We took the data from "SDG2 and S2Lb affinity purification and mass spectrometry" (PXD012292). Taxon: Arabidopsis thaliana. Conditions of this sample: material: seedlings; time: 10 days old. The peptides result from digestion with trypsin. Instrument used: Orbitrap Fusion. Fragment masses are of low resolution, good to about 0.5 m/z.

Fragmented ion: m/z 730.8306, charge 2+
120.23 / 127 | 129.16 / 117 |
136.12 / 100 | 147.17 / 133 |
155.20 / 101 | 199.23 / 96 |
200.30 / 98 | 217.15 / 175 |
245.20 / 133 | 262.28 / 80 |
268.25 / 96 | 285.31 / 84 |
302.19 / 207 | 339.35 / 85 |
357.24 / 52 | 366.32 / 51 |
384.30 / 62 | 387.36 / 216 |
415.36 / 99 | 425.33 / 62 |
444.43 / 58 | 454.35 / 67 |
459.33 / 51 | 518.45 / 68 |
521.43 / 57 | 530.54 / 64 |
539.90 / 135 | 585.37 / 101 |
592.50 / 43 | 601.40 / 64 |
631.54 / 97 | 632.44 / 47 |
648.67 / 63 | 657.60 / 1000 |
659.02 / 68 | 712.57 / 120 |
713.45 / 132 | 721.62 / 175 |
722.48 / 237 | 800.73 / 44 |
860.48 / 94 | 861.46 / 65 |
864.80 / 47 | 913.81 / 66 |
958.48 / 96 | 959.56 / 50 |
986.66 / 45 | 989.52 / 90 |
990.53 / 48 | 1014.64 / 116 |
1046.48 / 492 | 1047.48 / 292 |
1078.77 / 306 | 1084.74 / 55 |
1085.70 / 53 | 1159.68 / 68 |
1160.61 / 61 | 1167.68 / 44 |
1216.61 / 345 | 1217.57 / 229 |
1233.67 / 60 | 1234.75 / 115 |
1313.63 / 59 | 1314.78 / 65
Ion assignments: 129.16: y_1-H2O, 136.12: immonium Y, 147.17: y_1, 217.15: a_2, 245.20: b_2, 262.28: y_2, 302.19: b_3, 387.36: a_4, 415.36: b_4, 425.33: y_3, 444.43: a_5, 454.35: b_5-H2O, 585.37: y_4, 601.40: b_6, 657.60: y_11++, 713.45: y_5, 860.48: y_6, 861.46: y_6 13C, 989.52: y_7, 990.53: y_7 13C, 1046.48: y_8, 1047.48: y_8 13C, 1159.68: y_9, 1160.61: y_9 13C, 1216.61: y_10, 1217.57: y_10 13C, 1313.63: y_11, 1314.78: b_11
First choice: FPGIGEFQC[Carbamidomethyl]YDK
Match probability: 0.99
Modifications: carbamidomethylation on C9 | Molecular formula: C67H93N15O20S | Backbone bonds with an ion: 11 of 11 | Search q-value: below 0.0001 | Residues the ladder does not order: none